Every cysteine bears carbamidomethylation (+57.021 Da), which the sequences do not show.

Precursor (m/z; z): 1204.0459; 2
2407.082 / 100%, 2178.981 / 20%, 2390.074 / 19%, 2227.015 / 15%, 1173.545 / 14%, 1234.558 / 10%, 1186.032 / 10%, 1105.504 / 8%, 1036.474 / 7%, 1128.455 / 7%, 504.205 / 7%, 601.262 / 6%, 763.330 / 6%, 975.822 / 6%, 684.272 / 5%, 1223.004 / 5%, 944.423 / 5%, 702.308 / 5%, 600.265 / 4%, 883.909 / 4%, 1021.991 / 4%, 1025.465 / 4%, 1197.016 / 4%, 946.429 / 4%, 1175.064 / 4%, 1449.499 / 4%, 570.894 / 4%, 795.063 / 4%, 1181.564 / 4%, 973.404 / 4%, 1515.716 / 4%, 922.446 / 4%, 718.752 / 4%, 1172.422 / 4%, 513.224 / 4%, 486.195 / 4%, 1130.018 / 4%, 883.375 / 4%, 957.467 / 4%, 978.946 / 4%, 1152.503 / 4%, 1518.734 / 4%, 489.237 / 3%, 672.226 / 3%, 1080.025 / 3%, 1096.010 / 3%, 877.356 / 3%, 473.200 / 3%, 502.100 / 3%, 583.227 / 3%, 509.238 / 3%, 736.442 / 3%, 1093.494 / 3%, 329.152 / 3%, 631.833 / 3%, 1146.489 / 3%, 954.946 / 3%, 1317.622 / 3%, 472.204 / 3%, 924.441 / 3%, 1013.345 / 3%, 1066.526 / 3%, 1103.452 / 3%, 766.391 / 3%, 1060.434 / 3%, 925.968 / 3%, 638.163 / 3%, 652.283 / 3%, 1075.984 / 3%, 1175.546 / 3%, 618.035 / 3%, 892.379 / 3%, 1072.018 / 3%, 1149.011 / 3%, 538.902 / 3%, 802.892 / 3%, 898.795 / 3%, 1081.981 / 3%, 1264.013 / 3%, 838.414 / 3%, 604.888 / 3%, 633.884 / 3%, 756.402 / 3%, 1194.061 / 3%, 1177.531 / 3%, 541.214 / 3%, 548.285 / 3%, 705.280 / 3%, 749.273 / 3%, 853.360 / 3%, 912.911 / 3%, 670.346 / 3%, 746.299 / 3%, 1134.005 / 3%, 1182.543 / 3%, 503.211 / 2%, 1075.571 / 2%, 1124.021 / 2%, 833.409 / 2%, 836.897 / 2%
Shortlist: {"DIENQYETQITQIEHEVSSSG": 0.90}
PTMs: none | Precursor error: -2.1 ppm | Intensity explained: 41% | Cleavages seen: 9 of 20 | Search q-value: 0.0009 | From protein: Keratin, type I cytoskeletal 9 (KRT9, P35527) | Position in protein: 340-360 | Protein's organism: Homo sapiens | Observed mass: 2406.077 Da
Annotated peaks: 472.204 b4+, 509.238 int. IEHE, 583.227 b5-NH3+, 600.265 b5+, 702.308 y7+, 746.299 b6-NH3+, 763.330 b6+, 892.379 b7+, 912.911 b15-H2O++, 944.423 y9+, 1025.465 y18++, 1103.452 b9-H2O+, 1173.545 y11+, 1234.558 b10+, 1317.622 b11-H2O+, 1515.716 y14+, 2178.981 y19+, 2227.015 b19-H2O+, 2407.082 prec+

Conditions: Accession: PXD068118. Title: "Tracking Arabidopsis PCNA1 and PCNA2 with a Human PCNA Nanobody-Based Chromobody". Sample origin: Arabidopsis thaliana. Sample conditions: material: flower buds; treatment: pull-down with RFP-Trap; extract: formaldehyde cross-linked RFP-Trap immunoprecipitate. Protein digestion was performed with trypsin. What were the spectra measured on? timsTOF Pro 2.